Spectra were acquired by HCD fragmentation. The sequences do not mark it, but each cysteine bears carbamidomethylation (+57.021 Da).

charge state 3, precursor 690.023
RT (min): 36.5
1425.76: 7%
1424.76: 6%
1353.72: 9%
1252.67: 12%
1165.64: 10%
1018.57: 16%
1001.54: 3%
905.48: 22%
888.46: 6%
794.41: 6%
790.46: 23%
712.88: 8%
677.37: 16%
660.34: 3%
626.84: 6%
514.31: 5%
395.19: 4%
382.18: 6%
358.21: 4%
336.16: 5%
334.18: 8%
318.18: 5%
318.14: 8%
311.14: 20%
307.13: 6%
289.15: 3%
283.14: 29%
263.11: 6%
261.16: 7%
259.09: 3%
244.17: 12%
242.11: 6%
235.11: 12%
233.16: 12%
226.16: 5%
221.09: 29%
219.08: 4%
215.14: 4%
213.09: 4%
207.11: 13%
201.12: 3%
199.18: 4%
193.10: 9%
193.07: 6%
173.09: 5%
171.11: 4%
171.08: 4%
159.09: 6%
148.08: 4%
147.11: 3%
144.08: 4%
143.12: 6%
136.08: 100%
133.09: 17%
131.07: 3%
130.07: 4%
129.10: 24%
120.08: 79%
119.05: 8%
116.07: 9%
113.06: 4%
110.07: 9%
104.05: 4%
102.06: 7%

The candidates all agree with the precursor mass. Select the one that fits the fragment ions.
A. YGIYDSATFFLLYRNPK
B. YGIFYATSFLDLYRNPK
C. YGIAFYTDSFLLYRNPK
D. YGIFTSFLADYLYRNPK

Option: B; peptide: YGIFYATSFLDLYRNPK.

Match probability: 99%
Ion assignments: 136.08 Y immonium, 120.08 F immonium, 221.09 b2, 283.14 int. FY-28, 129.10 y1-18, 790.46 y6, 905.48 y7, 311.14 int. FY, 1018.57 y8, 677.37 y5, 207.11 int. YA-28, 1252.67 y10, 233.16 int. IF-28, 244.17 y2, 235.11 int. YA, 1165.64 y9, 193.10 a2, 1353.72 y11, 334.18 b3, 318.14 int. YAT-18, 712.88 y12^2, 1425.76 y12 13C, 261.16 int. IF, 794.41 y13^2, 143.12 int. GI-28, 382.18 int. FYA, 888.46 y7-17, 1424.76 y12, 626.84 y10^2, 173.09 int. AT, 514.31 y4, 336.16 int. YAT, 318.18 int. GIF, 226.16 y2-18, 358.21 y3, 171.11 int. GI, 660.34 y5-17, 147.11 y1, 1001.54 y8-17